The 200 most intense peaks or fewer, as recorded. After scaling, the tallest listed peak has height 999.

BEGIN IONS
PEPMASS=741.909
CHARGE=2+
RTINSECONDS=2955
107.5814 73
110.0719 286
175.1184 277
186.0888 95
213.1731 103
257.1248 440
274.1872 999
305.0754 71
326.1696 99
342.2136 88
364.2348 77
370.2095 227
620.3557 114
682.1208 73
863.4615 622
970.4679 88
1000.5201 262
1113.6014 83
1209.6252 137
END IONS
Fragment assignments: 175.12 (y1+ +R) | 274.19 (y2+ +V) | 863.46 (y7+) | 1000.52 (y8+ +H) | 1113.60 (y9+ +L) | 186.09 (b2+ +AN) | 257.12 (b3+ +A) | 370.21 (b4+ +I) | 620.36 (b6+ +LH) | 1209.63 (b11+) | 342.21 (a4+) | 364.23 (int. ILH) | 110.07 (imm. H)
Possible identities:
* ANAILHPYTLDVR - 99%
Theoretical neutral mass: 1481.7991 Da; Matched intensity: 88%; Bonds covered: 7 of 12; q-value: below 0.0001; Neutral mass: 1481.803 Da; Residues the ladder does not order: A1-N2, P7-D11

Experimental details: The sample originates from Microbacterium sp. Sample details: strain: HG3. Digest: trypsin. Spectrometer: Q Exactive HF.